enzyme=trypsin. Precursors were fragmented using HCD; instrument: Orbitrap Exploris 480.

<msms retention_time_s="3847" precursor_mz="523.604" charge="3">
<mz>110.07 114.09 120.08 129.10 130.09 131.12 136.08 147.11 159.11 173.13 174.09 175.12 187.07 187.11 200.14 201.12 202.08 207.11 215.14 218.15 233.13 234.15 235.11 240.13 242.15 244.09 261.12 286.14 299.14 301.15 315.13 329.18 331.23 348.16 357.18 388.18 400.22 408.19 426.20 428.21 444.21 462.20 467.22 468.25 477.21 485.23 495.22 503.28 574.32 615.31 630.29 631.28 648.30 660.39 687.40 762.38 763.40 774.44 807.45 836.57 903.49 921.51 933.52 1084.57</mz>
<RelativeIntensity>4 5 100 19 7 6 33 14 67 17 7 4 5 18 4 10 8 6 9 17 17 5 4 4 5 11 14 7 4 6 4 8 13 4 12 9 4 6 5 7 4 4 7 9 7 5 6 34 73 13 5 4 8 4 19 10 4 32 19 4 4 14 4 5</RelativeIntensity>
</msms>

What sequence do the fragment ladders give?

The uncharged mass of the precursor at m/z 523.604 (3+) is 1567.790 Da.

From the C-terminus, the y series, with water plus one proton (19.018) as its origin:
y1 147.11: +128.09 = K
y2 218.15: +71.04 = A
y3 331.23: +113.08 = L/I
y5 503.28: +172.05 = a gap consistent with D + G
y6 574.32: +71.04 = A
y7 687.40: +113.08 = L/I
y8 774.44: +87.04 = S
y9 921.51: +147.07 = F
y10 1084.57: +163.06 = Y
Between the last y ion and the whole peptide (MH+): 484.23 = a gap, not read here

Series: b; read from: N-terminus; start: a proton (1.007):
b2 187.11: +186.10 = a gap consistent with S + V
b3 301.15: +114.04 = N
b4 388.18: +87.03 = S
b5 485.23: +97.05 = P
b6 648.30: +163.07 = Y

So far the sequence reads <186.10>NSPYFSLA<172.05>LAK, with masses in place of the unread parts. I and L are not distinguished.

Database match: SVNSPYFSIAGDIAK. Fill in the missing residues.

Gap 186.10 -> SV (186.100)
Gap 172.05 -> GD (172.048)
Total: 1567.788 Da calculated, 1567.790 Da from the precursor.

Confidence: confident, 99%
Ions assigned: 120.08 is imm. F, 129.10 is y1-H2O, 130.09 is y1-NH3, 136.08 is imm. Y, 147.11 is y1, 159.11 is a2, 174.09 is internal NS-CO, 187.11 is b2, 200.14 is y2-H2O, 201.12 is y2-NH3, 202.08 is internal NS, 207.11 is internal FS-CO, 218.15 is y2, 233.13 is internal PY-CO, 235.11 is internal FS, 242.15 is internal IAG, 244.09 is internal AGD, 261.12 is internal PY, 286.14 is internal GDI, 299.14 is internal NSP, 301.15 is b3, 329.18 is internal SIAG, 331.23 is y3, 348.16 is internal SPY, 357.18 is internal IAGD, 388.18 is b4, 408.19 is internal PYF, 462.20 is internal NSPY, 467.22 is b5-H2O, 485.23 is b5, 495.22 is internal SPYF, 503.28 is y5, 574.32 is y6, 630.29 is b6-H2O, 648.30 is b6, 687.40 is y7, 774.44 is y8, 903.49 is y9-H2O, 921.51 is y9, 1084.57 is y10